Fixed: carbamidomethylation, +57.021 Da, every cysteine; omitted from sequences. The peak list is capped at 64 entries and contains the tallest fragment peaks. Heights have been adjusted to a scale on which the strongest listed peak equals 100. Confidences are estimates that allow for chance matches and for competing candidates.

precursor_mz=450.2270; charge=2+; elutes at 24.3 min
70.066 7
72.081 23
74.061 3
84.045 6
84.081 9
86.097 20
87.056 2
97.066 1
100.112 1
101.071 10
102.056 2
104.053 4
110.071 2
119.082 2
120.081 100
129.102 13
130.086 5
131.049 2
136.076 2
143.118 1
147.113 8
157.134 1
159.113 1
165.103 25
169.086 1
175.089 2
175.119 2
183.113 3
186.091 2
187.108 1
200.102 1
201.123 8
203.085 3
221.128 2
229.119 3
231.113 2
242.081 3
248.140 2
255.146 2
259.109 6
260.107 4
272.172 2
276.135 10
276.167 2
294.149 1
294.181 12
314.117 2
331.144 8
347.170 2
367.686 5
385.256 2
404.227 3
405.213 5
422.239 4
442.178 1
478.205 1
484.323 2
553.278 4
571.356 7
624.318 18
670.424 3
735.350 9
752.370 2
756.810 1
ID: FQAMQFK
How sure: firm
PTMs: none
Theoretical neutral mass: 898.4371 Da
Intensity explained: 61%
Bonds covered: 6 of 6
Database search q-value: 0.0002
Precursor neutral mass: 898.439 Da
Order not shown by the fragments: none
Ions assigned:
70.066 7 ?
72.081 23 ?
74.061 3 ?
84.045 6 imm. Q-NH3
84.081 9 imm. K-NH3
86.097 20 ?
87.056 2 ?
97.066 1 ?
100.112 1 ?
101.071 10 imm. Q
102.056 2 ?
104.053 4 imm. M
110.071 2 ?
119.082 2 ?
120.081 100 imm. F
129.102 13 y1-H2O
130.086 5 y1-NH3
131.049 2 ?
136.076 2 ?
143.118 1 ?
147.113 8 y1
157.134 1 ?
159.113 1 ?
165.103 25 ?
169.086 1 ?
175.089 2 internal-AM-CO
175.119 2 ?
183.113 3 ?
186.091 2 ?
187.108 1 ?
200.102 1 internal-QA
201.123 8 ?
203.085 3 internal-AM
221.128 2 ?
229.119 3 ?
231.113 2 ?
242.081 3 ?
248.140 2 a2
255.146 2 ?
259.109 6 b2-NH3
260.107 4 internal-MQ
272.172 2 ?
276.135 10 b2
276.167 2 ?
294.149 1 ?
294.181 12 y2
314.117 2 ?
331.144 8 internal-QAM
347.170 2 b3
367.686 5 ?
385.256 2 ?
404.227 3 y3-H2O
405.213 5 y3-NH3
422.239 4 y3
442.178 1 ?
478.205 1 b4
484.323 2 ?
553.278 4 y4
571.356 7 ?
624.318 18 y5
670.424 3 ?
735.350 9 y6-NH3
752.370 2 y6
756.810 1 ?

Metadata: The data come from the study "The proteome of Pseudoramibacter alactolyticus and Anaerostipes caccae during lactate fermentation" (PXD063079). Species listed for the study: Anaerostipes caccae and Pseudoramibacter alactolyticus. Recorded for this sample: material: cells; time: mid-exponential phase. Cleavage enzyme: trypsin. Fragmentation by HCD; spectra measured on Q Exactive.